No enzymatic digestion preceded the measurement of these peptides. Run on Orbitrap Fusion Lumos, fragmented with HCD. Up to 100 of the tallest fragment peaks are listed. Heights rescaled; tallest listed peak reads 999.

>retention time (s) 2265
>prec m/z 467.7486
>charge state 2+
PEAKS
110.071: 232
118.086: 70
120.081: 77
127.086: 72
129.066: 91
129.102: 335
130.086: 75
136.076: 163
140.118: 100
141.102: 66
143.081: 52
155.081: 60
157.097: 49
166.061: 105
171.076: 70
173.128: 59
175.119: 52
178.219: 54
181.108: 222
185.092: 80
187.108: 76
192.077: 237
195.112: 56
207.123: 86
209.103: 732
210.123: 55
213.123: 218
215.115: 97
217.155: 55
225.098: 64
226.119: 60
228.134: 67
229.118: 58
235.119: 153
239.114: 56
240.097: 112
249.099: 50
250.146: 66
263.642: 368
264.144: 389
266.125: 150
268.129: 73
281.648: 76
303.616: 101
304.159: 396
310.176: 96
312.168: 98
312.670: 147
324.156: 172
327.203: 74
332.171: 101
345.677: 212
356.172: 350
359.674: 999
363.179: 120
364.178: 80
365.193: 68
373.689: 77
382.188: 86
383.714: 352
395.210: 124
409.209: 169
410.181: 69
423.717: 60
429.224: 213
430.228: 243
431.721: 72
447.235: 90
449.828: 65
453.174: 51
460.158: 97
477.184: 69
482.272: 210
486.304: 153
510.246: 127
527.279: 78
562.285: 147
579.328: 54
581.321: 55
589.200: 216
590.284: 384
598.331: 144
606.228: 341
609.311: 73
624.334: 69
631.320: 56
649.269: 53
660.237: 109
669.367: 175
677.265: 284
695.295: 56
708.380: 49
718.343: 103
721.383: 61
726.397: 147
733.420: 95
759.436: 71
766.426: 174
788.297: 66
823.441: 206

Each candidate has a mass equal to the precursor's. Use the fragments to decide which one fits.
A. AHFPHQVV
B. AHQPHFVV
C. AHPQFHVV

A, namely AHFPHQVV.

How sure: very strong, 99%
Identified fragments: 110.071 (imm(H)), 118.086 (y1), 120.081 (imm(F)), 181.108 (a2), 209.103 (b2), 217.155 (y2), 327.203 (y3-18), 356.172 (b3), 359.674 (b6(2+)), 363.179 (int PHQ), 365.193 (int HQV), 382.188 (int HFP), 409.209 (b7(2+)), 423.717 (y7-17(2+)), 482.272 (y4), 510.246 (int FPHQ), 562.285 (a5), 579.328 (y5), 590.284 (b5), 718.343 (b6), 726.397 (y6)